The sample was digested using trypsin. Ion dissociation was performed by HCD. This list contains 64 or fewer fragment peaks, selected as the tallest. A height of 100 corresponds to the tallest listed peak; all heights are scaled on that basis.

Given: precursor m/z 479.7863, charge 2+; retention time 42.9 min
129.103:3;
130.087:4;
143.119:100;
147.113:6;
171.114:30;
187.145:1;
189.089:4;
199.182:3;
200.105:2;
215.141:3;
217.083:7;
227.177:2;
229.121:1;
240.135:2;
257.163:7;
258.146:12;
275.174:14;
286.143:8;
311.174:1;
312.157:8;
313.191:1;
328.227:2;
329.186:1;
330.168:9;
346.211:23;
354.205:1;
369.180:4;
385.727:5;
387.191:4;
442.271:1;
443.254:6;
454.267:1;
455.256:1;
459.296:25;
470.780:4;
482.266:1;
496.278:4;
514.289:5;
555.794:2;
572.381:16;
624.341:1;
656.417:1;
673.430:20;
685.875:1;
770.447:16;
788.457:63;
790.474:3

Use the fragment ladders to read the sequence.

The precursor ion at m/z 479.7863 carries charge 2+, so its neutral mass is 957.558 Da.

y ions read from the C-terminal end; the starting point is water plus a proton (19.018):
y1 147.113: +128.095 = K
y2 275.174: +128.061 = Q
y3 346.211: +71.037 = A
y4 459.296: +113.085 = L/I
y5 572.381: +113.085 = L/I
y6 673.430: +101.049 = T
y7 788.457: +115.027 = D
End of the y ladder to MH+: 170.11 = a gap, perhaps A + V, or G + L/I

From a start of one proton (1.007), the b ions read from the N-terminal end:
b2 171.114: +170.107 = a gap, perhaps A + V, or G + L/I
b3 286.143: +115.029 = D
b4 387.191: +101.048 = T

Sequence with mass gaps: (170.107 Da)DTLLAQK. L stands for leucine or isoleucine, which have the same mass.

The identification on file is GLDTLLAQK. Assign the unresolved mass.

Gap 170.107 -> GL (170.106)
The whole peptide comes to 957.549 Da, against 957.558 measured.

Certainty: almost certain, 99%
Annotated peaks: 129.103 is y1-H2O; 130.087 is y1-NH3; 143.119 is a2; 147.113 is y1; 171.114 is b2; 187.145 is int. TL-CO; 189.089 is int. DT-CO; 199.182 is int. LL-CO; 200.105 is int. AQ; 215.141 is int. TL; 217.083 is int. DT; 227.177 is int. LL; 229.121 is int. LD; 257.163 is y2-H2O; 258.146 is a3; 275.174 is y2; 286.143 is b3; 312.157 is int. LDT-H2O; 313.191 is int. LAQ; 328.227 is int. TLL; 329.186 is y3-NH3; 330.168 is int. LDT; 346.211 is y3; 369.180 is b4-H2O; 385.727 is y7-H2O^2; 387.191 is b4; 442.271 is y4-NH3; 443.254 is int. LDTL; 459.296 is y4; 470.780 is p-H2O^2; 482.266 is b5-H2O; 572.381 is y5; 673.430 is y6; 770.447 is y7-H2O; 788.457 is y7